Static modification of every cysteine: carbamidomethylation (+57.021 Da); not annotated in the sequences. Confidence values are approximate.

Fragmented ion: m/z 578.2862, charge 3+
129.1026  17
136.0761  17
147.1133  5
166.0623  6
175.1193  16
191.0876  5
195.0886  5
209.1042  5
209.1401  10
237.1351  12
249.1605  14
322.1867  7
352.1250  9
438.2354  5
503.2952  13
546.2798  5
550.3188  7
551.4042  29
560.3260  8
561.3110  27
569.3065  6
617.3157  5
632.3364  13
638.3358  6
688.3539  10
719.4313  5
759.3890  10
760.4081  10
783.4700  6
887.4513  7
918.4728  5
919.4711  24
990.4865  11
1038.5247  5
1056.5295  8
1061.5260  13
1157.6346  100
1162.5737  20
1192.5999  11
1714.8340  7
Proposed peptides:
1. QGNSALTADDKESAVAR (0.99)
Formula: C69H117N23O29
Precursor error: -1.1 ppm
Intensity explained: 19%
Backbone bonds with an ion: 8 of 16
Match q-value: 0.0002
Source protein: Cysteine--tRNA ligase (cysS, A0ABY3Z0T8)
Taxon: Streptomyces rimosus
Observed mass: 1731.837 Da
Order not fixed by the main ion series: Q1-A5, D10-K11, S13-A16
Explained peaks: 1162.5737: y11 | 175.1193: y1 | 1061.5260: y10 | 632.3364: y6 | 503.2952: y5 | 990.4865: y9 | 638.3358: y12(2+) | 438.2354: y8(2+)

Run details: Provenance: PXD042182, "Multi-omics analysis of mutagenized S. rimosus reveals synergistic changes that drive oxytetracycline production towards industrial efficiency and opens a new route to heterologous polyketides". Species: Streptomyces rimosus subsp. rimosus. Sample details: material: cells. Digest: trypsin. MS used: Q Exactive HF. These are deconvoluted peaks, so an ion of higher charge, the precursor included, can appear at its 1+ m/z.